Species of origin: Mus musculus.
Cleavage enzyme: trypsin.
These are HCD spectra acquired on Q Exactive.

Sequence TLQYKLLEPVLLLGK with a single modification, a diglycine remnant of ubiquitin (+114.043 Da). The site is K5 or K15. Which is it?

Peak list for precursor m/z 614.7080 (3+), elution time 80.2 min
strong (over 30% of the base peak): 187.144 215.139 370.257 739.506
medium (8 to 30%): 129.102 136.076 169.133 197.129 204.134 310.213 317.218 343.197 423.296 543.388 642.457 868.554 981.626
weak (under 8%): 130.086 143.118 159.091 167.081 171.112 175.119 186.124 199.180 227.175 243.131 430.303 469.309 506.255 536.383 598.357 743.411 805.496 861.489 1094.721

Position of the modification: K5. Written out: TLQYK(gg)LLEPVLLLGK. Checked against y7²⁺ at 370.257, y5 at 543.388 and y7 at 739.506: K5 fits, no fit for K15.

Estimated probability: 0.99
Assigned peaks: y2 204.134, y3 317.218, y4 430.303, y5 543.388, y6 642.457, y7 739.506, y7²⁺ 370.257, y8 868.554, y9 981.626, y10 1094.721, b2 215.139, b3 343.197, b4 506.255, b6 861.489, y1-H2O 129.102, y1-NH3 130.086, y2-H2O 186.124, y13-H2O²⁺ 805.496, b2-H2O 197.129, a2 187.144, LG-CO internal 143.118, LG internal 171.112, LL-CO internal 199.180, LL internal 227.175, PVL internal 310.213, PVLL internal 423.296, PVLLL internal 536.383, K(gg)LLE internal 598.357, imm(Y) 136.076